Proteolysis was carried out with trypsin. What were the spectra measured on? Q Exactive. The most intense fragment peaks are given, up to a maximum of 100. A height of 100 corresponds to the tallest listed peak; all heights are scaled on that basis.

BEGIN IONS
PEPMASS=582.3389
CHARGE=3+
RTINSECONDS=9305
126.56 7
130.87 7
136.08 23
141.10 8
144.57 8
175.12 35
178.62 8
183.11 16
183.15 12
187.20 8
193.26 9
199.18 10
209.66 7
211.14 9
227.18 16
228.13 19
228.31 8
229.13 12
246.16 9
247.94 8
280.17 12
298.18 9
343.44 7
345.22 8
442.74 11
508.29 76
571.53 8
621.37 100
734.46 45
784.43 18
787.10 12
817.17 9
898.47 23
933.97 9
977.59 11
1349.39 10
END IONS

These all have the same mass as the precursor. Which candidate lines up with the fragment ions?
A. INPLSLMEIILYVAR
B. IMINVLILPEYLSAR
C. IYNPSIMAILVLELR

INPLSLMEIILYVAR, labeled A.

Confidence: confident
Interpreted peaks: 621.37 -> y5, 508.29 -> y4, 734.46 -> y6, 175.12 -> y1, 898.47 -> b8, 136.08 -> imm Y, 228.13 -> b2, 227.18 -> int(II), 183.15 -> int(PL-CO), 229.13 -> y2-NH3, 280.17 -> int(PLS-H2O), 199.18 -> int(II-CO), 246.16 -> y2, 211.14 -> int(PL), 298.18 -> int(PLS), 345.22 -> y3